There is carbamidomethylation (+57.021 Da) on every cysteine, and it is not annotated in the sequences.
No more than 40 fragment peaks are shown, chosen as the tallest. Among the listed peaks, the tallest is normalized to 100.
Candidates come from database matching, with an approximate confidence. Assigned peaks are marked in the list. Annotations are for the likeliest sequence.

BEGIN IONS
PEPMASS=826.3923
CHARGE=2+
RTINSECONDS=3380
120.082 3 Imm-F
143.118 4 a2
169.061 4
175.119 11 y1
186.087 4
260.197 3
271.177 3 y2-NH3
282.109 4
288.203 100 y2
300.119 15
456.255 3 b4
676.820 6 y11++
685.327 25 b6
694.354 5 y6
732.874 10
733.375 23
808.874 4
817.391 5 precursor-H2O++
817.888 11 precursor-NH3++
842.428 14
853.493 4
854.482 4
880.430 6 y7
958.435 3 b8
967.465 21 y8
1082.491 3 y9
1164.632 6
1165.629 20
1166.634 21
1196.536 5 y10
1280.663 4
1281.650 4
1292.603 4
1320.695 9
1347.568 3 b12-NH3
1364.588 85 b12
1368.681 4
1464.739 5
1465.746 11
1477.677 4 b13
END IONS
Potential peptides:
1) GLERNDSWGSFDLR | 99%
Modifications: none; Elemental formula: C71H106N22O24; Mass error: -3.0 ppm; Share of listed intensity explained: 63%; Bond coverage: 8 of 13; From protein: FMR1-interacting protein NUFIP2 (NUFIP2, Q7Z417); Taxon: Homo sapiens; Order not shown by the fragments: G1-E3, G9-D12

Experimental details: This one is from Homo sapiens. Sample details: strain: U2OS; treatment: hydroxyurea; time: 24 h; extract: His10-SUMO-2 conjugate purification (denaturing). The enzyme used for digestion was trypsin. Method used for fragmentation: HCD.